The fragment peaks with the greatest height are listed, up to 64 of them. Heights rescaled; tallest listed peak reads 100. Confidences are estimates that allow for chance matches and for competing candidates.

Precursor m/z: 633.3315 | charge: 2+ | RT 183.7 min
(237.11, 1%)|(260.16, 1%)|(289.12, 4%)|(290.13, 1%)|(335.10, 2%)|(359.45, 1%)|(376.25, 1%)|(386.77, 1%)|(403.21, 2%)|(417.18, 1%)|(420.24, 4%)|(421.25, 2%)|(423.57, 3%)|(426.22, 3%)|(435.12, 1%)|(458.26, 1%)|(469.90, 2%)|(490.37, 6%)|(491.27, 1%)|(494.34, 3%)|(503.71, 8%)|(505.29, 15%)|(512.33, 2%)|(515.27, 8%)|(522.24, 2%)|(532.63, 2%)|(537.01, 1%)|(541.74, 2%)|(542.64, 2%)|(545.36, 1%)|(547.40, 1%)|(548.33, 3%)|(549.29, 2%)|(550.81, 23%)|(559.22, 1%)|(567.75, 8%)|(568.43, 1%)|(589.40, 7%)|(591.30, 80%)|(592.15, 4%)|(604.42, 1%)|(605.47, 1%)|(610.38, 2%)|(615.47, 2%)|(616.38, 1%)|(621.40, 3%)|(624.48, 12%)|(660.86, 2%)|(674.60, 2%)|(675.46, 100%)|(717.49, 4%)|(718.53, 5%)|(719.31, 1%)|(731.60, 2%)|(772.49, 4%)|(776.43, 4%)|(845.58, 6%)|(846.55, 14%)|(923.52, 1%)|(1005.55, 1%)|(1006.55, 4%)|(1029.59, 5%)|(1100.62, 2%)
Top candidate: (+229.16)-LFGQPPC(+57.02)AF, firm, 99%
PTMs: a TMT 6/10/11-plex tag on the N-terminus and carbamidomethylation on C7
Chemical formula: C57[13C]4H89N12[15N]O14S
Theoretical neutral mass: 1264.6477 Da
Precursor mass error: +0.6 ppm
Explained intensity: 55%
Bonds covered: 4 of 8
Taxon: Homo sapiens
Measured neutral mass: 1264.648 Da
Specificity: one end was not made by the enzyme
Peaks accounted for:
494.34,y4
591.30,y5
776.43,y7
490.37,b2
675.46,b4
772.49,b5
1029.59,b7
624.48,prec-H2O^2
491.27,b2+i
592.15,y5+i

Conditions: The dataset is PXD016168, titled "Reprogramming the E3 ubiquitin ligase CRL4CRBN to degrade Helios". Source organism: Homo sapiens. Recorded for this sample: run type: fraction series; strain: Jurkat; material: cells; health: T-cell acute lymphoblastic leukemia cell line; time: 4 hours; tmt channels: vehicle (DMSO) x3, ALV1 1 µM, ALV2 1 µM; fraction: 22. Peptides were generated by digestion with trypsin. Instrument: Orbitrap Fusion Lumos (fragmentation by CID). MS2 resolution: low (0.5 m/z tolerance).